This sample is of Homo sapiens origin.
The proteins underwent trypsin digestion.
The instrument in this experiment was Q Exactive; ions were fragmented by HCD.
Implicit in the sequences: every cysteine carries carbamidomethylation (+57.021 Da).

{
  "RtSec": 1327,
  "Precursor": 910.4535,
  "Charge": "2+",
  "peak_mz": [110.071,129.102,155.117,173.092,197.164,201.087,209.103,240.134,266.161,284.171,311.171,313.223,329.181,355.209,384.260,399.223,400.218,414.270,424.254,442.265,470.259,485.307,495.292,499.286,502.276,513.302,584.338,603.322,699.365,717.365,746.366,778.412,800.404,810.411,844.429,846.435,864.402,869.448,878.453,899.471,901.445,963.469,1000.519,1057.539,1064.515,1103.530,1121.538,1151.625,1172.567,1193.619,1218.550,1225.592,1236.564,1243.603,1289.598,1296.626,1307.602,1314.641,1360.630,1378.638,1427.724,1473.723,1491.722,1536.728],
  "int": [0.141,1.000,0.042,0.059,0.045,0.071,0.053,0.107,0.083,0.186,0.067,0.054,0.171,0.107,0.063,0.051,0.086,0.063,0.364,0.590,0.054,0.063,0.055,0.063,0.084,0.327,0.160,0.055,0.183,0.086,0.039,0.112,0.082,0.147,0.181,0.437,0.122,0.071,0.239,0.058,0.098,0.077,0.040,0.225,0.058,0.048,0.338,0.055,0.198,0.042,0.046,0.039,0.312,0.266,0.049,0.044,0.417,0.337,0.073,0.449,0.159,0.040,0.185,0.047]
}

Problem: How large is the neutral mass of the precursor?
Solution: 1818.892 Da, i.e. (m/z − 1.00728) × 2.

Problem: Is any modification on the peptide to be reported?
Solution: Yes, oxidation on M11.

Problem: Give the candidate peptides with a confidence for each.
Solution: AEKLAADGTVM(+15.99)NTFAHK
Est. probability: 99%

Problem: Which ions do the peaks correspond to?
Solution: 284.171: y2, 355.209: y3, 502.276: y4, 603.322: y5, 717.365: y6, 864.402: y7, 963.469: y8, 1064.515: y9, 1121.538: y10, 1236.564: y11, 1307.602: y12, 1378.638: y13, 1491.722: y14, 746.366: y14^2+, 810.411: y15^2+, 201.087: b2, 329.181: b3, 442.265: b4, 513.302: b5, 584.338: b6, 699.365: b7, 1103.530: b11, 1536.728: b15, 129.102: y1-H2O, 266.161: y2-H2O, 800.404: y7-CH4SO, 899.471: y8-CH4SO, 1000.519: y9-CH4SO, 1057.539: y10-CH4SO, 1172.567: y11-CH4SO, 1218.550: y11-H2O, 1243.603: y12-CH4SO, 1289.598: y12-H2O, 1314.641: y13-CH4SO, 1360.630: y13-H2O, 1427.724: y14-CH4SO, 1473.723: y14-H2O, 778.412: y15-CH4SO^2+, 311.171: b3-H2O, 424.254: b4-H2O, 495.292: b5-H2O, 173.092: a2, 414.270: a4, 485.307: a5, 878.453: precursor-CH4SO^2+, 901.445: precursor-H2O^2+, 209.103: internal AH, 313.223: internal KLA, 384.260: internal KLAA, 110.071: imm H

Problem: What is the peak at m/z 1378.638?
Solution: The m/z 1378.638 peak is y13, meaning the last 13 residues (AADGTVMNTFAHK), charge 1+.

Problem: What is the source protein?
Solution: Heat shock protein beta-7 (HSPB7, Q9UBY9), residues 109 to 125.

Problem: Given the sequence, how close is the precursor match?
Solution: The theoretical value, m/z 910.4540, yields a relative error of -0.5 ppm.